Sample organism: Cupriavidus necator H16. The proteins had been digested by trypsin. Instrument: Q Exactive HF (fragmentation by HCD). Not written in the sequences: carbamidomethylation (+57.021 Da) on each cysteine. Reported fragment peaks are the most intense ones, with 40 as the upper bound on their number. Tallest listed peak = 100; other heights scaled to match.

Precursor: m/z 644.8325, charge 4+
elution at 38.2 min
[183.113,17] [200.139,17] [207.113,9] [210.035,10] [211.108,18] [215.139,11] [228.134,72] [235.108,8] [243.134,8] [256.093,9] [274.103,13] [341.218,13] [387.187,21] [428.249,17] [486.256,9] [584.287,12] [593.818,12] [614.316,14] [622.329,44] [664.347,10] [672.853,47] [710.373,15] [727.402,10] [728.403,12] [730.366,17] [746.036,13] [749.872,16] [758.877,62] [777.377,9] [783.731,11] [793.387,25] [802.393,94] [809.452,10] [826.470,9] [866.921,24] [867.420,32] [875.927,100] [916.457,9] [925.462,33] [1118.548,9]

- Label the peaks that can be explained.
  428.25 -> y(7)^2+ | 593.82 -> y(10)^2+ +TTE | 622.33 -> y(11)^2+ +G | 672.85 -> y(12)^2+ +T | 730.37 -> y(13)^2+ +D | 758.88 -> y(14)^2+ +G | 802.39 -> y(15)^2+ +S | 875.93 -> y(16)^2+ +F | 584.29 -> y(16)^3+ | 925.46 -> y(17)^2+ +V | 1118.55 -> y(21)^2+ | 746.04 -> y(21)^3+ | 783.73 -> y(22)^3+ +I | 228.13 -> b(2) +LN | 341.22 -> b(3) +I | 614.32 -> b(6) +GSE | 727.40 -> b(7) +L | 826.47 -> b(8) +V | 749.87 -> y(14)-H2O^2+ | 793.39 -> y(15)-H2O^2+ | 866.92 -> y(16)-H2O^2+ | 867.42 -> y(16)-NH3^2+ | 916.46 -> y(17)-H2O^2+ | 211.11 -> b(2)-NH3 | 710.37 -> b(7)-NH3 | 200.14 -> a(2) | 207.11 -> internal-FS-CO | 215.14 -> internal-EL-CO | 235.11 -> internal-FS | 243.13 -> internal-EL | 256.09 -> internal-GSE-H2O | 274.10 -> internal-GSE | 387.19 -> internal-IGSE

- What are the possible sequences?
  LNIGSELVFSGDTGTTEPSRPSRR (prob. 0.99)